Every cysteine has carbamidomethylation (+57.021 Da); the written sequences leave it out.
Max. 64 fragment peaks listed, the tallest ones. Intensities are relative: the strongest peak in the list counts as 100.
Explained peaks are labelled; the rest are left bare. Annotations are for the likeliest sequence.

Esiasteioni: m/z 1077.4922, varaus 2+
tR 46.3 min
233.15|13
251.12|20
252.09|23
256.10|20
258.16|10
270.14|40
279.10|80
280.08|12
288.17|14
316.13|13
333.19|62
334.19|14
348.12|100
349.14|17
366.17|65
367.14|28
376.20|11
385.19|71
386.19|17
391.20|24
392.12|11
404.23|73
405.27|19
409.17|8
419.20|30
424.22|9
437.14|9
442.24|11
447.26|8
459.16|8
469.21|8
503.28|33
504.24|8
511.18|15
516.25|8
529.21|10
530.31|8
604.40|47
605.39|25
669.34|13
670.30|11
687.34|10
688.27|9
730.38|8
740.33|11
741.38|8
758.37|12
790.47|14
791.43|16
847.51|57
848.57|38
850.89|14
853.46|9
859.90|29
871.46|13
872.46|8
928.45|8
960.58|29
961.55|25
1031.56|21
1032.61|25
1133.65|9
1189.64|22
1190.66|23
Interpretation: unidentified
Neutral mass: 2152.970 Da

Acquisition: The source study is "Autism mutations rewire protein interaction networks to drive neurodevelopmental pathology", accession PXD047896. The sample was taken from Homo sapiens. The sample: method: Orbitrap Fusion Lumos, label-free. Proteins were digested with trypsin. Fragmentation was carried out by HCD. The fragment scans are low resolution (about ±0.5 m/z).